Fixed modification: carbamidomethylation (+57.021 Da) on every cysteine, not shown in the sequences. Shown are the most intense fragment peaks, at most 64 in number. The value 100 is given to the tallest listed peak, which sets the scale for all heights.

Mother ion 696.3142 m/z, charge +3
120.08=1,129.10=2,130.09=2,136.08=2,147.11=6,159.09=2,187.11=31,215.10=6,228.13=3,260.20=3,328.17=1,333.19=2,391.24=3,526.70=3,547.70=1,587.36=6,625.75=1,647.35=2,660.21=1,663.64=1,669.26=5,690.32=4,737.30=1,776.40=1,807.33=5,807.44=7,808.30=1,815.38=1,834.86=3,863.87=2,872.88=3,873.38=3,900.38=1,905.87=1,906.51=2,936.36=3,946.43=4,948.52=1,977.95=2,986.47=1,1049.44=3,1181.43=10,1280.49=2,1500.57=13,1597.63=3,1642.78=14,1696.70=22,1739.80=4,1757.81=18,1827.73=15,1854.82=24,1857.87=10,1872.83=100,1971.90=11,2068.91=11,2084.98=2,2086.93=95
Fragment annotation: 147.11 is y1, 260.20 is y2, 391.24 is y3, 587.36 is y5, 807.44 is y7, 906.51 is y8, 1642.78 is y15, 1757.81 is y16, 1872.83 is y17, 1971.90 is y18, 215.10 is b2, 1181.43 is b11, 1280.49 is b12, 1500.57 is b14, 1597.63 is b15, 1696.70 is b16, 1827.73 is b17, 129.10 is y1-H2O, 130.09 is y1-NH3, 1739.80 is y16-H2O, 1854.82 is y17-H2O, 977.95 is y18-NH3++, 187.11 is a2, 690.32 is precursor-H2O+++, 2086.93 is precursor, 328.17 is int. PVM, 136.08 is immonium Y
Best match: DVDDGLQAAEEVGYPVMIK and a calcium ion in place of two protons (+37.947 Da), position not fixed by the fragments
Assignment confidence: strong
Protein match: Acetyl-CoA carboxylase 1 (ACACA, Q13085); Location: 293-311

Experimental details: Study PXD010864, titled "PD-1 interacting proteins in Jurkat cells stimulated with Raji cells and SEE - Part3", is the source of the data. In terms of species, the sample is from Homo sapiens. Sample details: strain: Jurkat T cells with Raji B cells; material: cell lysate; extract: Strep-Tactin affinity purification of PD-1 complexes. The digestion used trypsin. Instrument: Orbitrap Fusion Lumos. Note that fragments of known charge are reported as if singly charged.